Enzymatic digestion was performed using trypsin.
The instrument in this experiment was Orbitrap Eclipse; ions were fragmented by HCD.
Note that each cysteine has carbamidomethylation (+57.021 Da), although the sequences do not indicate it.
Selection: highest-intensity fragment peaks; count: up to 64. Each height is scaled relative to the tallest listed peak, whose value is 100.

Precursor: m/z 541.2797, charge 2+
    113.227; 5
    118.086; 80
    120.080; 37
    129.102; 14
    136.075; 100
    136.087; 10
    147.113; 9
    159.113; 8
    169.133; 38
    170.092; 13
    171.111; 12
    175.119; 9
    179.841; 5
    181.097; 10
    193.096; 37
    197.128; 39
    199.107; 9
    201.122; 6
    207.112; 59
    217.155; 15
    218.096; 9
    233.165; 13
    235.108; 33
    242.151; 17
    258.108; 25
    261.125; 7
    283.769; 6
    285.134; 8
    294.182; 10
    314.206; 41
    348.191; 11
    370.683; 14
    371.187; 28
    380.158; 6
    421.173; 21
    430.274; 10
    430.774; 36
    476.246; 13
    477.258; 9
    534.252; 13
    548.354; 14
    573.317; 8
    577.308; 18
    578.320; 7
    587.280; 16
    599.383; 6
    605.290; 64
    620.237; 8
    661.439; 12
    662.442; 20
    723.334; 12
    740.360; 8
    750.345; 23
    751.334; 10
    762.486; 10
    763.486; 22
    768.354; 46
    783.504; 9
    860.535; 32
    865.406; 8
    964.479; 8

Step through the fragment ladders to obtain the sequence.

Precursor m/z = 541.2797, charge = 2+, neutral mass = 1080.545 Da.

y ions, from the C-terminus, starting at water plus a proton (19.018):
y1 118.086: +99.068 = V
y2 217.155: +99.069 = V
y3 314.206: +97.051 = P
Final y -> MH+: 767.35 = residues left unassigned

The b series is read from the N-terminus and starts from a proton (1.007):
b2 235.108: +234.101 = a gap consistent with A + Y, or F + S, or H + P
b3 348.191: +113.083 = L/I
b4 476.246: +128.055 = Q
b5 605.290: +129.044 = E
b6 768.354: +163.064 = Y
b7 865.406: +97.052 = P
b8 964.479: +99.073 = V
Last b ion to MH+ minus water: 99.06 = V

These steps get as far as [234.101 Da]LQEYPVV, leaving the gaps open. L is written for L/I.

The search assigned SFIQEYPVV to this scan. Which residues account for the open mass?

234.101 Da is SF, whose residues add up to 234.100.
The whole peptide comes to 1080.549 Da, against 1080.545 measured.

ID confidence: high
Annotated peaks:
ion	m/z
immonium Y	136.075
y1	118.086
b5	605.290
a2	207.112
b6	768.354
y3	314.206
int. PV	197.128
int. PV-CO	169.133
immonium F	120.080
b2	235.108
int. QE	258.108
b6-H2O	750.345
int. QEY	421.173
int. IQ	242.151
b5-H2O	587.280
y2	217.155
int. IQEY	534.252
b4	476.246
b3	348.191
b6-NH3	751.334
b8	964.479
b7	865.406
a6	740.360
int. YP	261.125